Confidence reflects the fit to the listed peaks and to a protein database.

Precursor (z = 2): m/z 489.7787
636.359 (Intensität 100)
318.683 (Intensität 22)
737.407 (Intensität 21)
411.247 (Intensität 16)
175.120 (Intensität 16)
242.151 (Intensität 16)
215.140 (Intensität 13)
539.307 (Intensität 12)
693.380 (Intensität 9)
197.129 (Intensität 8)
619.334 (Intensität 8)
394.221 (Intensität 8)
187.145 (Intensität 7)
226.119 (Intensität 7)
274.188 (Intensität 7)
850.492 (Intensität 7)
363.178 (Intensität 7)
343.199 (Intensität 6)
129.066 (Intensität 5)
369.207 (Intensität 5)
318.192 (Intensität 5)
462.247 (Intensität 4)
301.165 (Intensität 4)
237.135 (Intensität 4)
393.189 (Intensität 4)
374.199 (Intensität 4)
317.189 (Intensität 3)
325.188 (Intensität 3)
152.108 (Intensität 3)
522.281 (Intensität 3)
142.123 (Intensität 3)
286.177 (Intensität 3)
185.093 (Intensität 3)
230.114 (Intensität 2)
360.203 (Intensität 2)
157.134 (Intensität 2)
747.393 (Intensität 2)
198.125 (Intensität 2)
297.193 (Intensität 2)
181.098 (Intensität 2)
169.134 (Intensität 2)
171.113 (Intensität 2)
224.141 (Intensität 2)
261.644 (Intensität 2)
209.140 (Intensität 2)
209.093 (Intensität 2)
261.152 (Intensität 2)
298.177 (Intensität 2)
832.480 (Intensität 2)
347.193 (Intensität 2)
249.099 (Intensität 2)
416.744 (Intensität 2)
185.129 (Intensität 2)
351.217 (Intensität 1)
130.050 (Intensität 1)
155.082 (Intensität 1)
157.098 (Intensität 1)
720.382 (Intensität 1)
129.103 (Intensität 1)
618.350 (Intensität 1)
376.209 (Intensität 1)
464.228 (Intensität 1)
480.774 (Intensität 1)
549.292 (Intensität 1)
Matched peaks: y1 +R 175.120, y2 +V 274.188, y3 +H 411.247, y4 +Q 539.307, y5 +P 636.359, y5 2+ 318.683, y6 +T 737.407, y6 2+ 369.207, y7 +L 850.492, b2 +GA 129.066, b3 +L 242.151, b4 +T 343.199, y3-NH3 394.221, y4-NH3 522.281, y4-NH3 2+ 261.644, y5-NH3 619.334, y6-NH3 720.382, y6-H2O 2+ 360.203, y7-H2O 832.480, y7-H2O 2+ 416.744, b3-H2O 224.141, b4-H2O 325.188, prec-H2O 2+ 480.774, AL-CO internal 157.134, AL internal 185.129, LT-CO internal 187.145, LT-H2O internal 197.129, PQ-CO internal 198.125, HV-CO internal 209.140, LT internal 215.140, PQ internal 226.119, HV internal 237.135, ALT internal 286.177, PQH internal 363.178, PQHV internal 462.247, TPQH internal 464.228
Plausible peptides:
* GALTPQHVR (99%)
Elemental formula: C42H71N15O12 | Calculated monoisotopic mass: 977.5407 Da | Precursor error: +2.2 ppm | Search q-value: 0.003 | Source protein: Transcriptional coactivator YAP1 (YAP1, P46937) | Location: 116-124 | Taxon: Homo sapiens | Observed mass: 977.543 Da | Specificity: one end was not made by the enzyme

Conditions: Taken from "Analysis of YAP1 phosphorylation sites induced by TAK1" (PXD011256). Sample source (organism): Homo sapiens. Anti-Flag immunoprecipitation of YAP from transfected HEK293T cells, trypsin digestion 16 h, C18 ZipTip desalting; nano-LC (Easy nLC, 12 cm C18 1.9 µm column) on LTQ Orbitrap Elite; label-free phosphosite quantitation by extracted ion chromatograms. Sample conditions: strain: HEK293T; material: cells; genotype: Flag-YAP with HA-TAK1 kinase-dead overexpression; extract: anti-Flag immunoprecipitate (YAP). The proteins underwent trypsin digestion. Mass spectrometer: LTQ Orbitrap Elite. Fragmentation method: HCD.